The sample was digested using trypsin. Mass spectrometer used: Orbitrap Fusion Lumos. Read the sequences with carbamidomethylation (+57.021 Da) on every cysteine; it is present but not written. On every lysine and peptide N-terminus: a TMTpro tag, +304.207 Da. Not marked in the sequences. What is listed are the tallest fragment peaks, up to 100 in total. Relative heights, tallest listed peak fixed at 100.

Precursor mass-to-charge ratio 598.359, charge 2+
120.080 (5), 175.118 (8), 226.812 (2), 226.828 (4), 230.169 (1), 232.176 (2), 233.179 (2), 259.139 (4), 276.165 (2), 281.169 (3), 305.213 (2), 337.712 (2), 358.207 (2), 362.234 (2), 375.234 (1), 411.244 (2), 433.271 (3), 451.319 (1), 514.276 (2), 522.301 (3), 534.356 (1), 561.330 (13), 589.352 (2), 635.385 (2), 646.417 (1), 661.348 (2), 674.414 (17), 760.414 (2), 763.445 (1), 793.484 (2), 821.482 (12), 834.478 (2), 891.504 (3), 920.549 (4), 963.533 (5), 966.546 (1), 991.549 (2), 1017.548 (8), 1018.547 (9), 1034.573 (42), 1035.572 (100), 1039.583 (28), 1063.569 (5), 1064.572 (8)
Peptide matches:
  GAQLFVTR (99%)
Modifications: only the fixed ones
Formula: C48[13C]7H91N13[15N]2O14
Share of listed intensity explained: 27%
Bonds covered: 7 of 7
Measured neutral mass: 1194.703 Da
Residues whose order the peaks leave open: none
Annotation:
immonium F 120.080
y1 175.118
y2-NH3 259.139
y2 276.165
tag ion 305.213
y3-NH3 358.207
b1 362.234
y3 375.234
b2 433.271
y4 522.301
b3 561.330
prec-H2O^2 589.352
y5 635.385
a4 646.417
b4 674.414
y6 763.445
a5 793.484
b5 821.482
y7 834.478
b6 920.549